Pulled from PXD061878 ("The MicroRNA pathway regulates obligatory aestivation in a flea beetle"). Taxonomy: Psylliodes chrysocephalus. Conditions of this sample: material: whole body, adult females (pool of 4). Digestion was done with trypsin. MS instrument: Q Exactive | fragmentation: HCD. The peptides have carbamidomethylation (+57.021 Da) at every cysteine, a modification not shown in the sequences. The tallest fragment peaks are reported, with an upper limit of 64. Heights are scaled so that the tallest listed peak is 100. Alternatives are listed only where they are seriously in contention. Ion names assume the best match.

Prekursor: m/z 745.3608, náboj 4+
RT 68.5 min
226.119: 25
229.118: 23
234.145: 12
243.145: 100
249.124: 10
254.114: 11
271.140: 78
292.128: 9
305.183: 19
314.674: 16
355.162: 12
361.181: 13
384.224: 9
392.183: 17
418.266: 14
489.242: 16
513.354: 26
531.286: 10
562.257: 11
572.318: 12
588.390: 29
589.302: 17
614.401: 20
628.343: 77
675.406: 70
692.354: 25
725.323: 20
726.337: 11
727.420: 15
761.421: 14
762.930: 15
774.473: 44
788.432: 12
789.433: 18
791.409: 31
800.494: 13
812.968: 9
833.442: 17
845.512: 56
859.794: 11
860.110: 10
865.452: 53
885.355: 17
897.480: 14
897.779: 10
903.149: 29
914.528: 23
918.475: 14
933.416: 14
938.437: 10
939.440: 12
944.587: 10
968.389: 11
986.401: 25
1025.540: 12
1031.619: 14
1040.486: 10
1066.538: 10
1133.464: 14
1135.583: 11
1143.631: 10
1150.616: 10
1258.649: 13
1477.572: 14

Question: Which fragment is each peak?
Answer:
* 234.15 = y2 +SK
* 305.18 = y3 +A
* 418.27 = y4 +L
* 675.41 = y7 +SGL
* 774.47 = y8 +V
* 845.51 = y9 +A
* 944.59 = y10 +V
* 1031.62 = y11 +S
* 562.26 = b4
* 725.32 = b5 +Y
* 885.36 = b6 +C
* 986.40 = b7 +T
* 1133.46 = b8 +F
* 1477.57 = b11 +NDD
* 968.39 = b7-18

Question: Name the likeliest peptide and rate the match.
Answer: {"FREEYCTFNDDIQGTASVAVSGLLASK": "99%"}

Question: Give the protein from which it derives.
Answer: Malic enzyme (PSYICH_LOCUS2611, A0A9P0CCI7), residues 294 to 320.

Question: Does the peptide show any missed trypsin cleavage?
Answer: Missed cleavages: 1; C-terminal to R2.